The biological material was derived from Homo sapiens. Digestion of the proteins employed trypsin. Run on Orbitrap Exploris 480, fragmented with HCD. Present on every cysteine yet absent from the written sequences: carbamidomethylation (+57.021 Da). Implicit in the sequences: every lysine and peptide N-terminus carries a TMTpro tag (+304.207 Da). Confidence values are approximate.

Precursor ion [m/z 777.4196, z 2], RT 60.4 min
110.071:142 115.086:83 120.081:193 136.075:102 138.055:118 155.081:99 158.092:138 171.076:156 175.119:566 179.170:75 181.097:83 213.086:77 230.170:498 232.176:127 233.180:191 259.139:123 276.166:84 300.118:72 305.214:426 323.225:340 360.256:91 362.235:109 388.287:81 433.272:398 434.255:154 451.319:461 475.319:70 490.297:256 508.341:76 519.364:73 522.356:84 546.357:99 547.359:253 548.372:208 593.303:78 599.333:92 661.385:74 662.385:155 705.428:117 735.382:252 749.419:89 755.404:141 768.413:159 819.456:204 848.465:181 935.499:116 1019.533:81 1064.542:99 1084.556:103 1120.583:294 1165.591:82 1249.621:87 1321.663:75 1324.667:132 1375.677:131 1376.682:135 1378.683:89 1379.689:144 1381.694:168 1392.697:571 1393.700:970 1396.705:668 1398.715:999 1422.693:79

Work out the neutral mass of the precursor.
In daltons, 1552.825, from (m/z − 1.00728) × 2.

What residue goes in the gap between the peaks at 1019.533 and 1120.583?
The interval measures 101.050 and matches threonine (T), residue mass 101.048.

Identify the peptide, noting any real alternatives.
ETAELSETLTR, 99%

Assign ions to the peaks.
ion	m/z
y1-NH3	158.092
y1	175.119
y2-NH3	259.139
y2	276.166
whole tag	305.214
b1	434.255
y4	490.297
b4	735.382
prec-H2O++	768.413
y7	819.456
b5	848.465
b6	935.499
y9	1019.533
b7	1064.542
y10	1120.583
b8	1165.591